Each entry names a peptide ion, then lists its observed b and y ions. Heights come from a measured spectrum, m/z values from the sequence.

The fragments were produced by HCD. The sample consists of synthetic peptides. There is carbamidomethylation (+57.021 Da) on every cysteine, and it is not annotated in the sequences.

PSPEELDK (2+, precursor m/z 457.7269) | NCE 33
147.113 22 y1+
185.092 49 b2+
262.140 11 y2+
365.685 44 y6++
375.224 14 y3+
409.201 4 y7++
504.266 20 y4+
540.230 4 b5+
633.309 14 y5+
730.362 100 y6+
817.394 41 y7+

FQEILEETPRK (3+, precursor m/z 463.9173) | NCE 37
147.113 4 y1+
200.637 5 y3++
251.161 5 y4++
276.134 49 b2+
303.214 6 y2+
380.203 6 y6++
400.267 72 y3+
405.177 42 b3+
436.745 14 y7++
493.287 2 y8++
501.314 61 y4+
518.261 12 b4+
630.357 87 y5+
759.400 100 y6+
760.388 28 b6+
872.484 68 y7+
985.568 11 y8+
1114.610 2 y9+

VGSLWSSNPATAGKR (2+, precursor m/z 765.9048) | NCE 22
157.097 2 b2+
175.119 19 y1+
244.129 16 b3+
357.213 16 b4+
360.235 16 y3+
431.272 11 y4+
494.762 3 y10++
532.320 12 y5+
543.293 24 b5+
587.802 36 y11++
603.357 6 y6+
630.325 9 b6+
644.344 18 y12++
687.860 26 y13++
700.410 71 y7+
716.371 20 y14++
717.357 5 b7+
814.453 27 y8+
831.400 15 b8+
901.485 46 y9+
988.517 100 y10+
999.489 4 b10+
1100.537 4 b11+
1174.596 65 y11+